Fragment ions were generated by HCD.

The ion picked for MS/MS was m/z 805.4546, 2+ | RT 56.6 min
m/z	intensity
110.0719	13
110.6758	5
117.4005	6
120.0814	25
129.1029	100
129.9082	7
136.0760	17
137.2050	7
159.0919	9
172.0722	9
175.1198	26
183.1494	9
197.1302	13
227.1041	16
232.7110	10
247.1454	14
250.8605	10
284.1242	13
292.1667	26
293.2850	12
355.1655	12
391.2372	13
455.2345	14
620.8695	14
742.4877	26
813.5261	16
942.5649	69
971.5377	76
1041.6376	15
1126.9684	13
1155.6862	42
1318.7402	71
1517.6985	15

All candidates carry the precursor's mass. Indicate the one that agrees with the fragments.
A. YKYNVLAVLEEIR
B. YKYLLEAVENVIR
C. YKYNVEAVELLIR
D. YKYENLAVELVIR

Candidate C. b and y ions matched in the spectrum: 7 for A, 5 for B, 9 for C and 5 for D.

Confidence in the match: very strong
Fragment annotation:
y11+: 1318.74
y8+: 942.56
y10+: 1155.69
y6+: 742.49
y1+: 175.12
b2+: 292.17
Y immonium: 136.08
y7+: 813.53
y9+: 1041.64
b3+: 455.23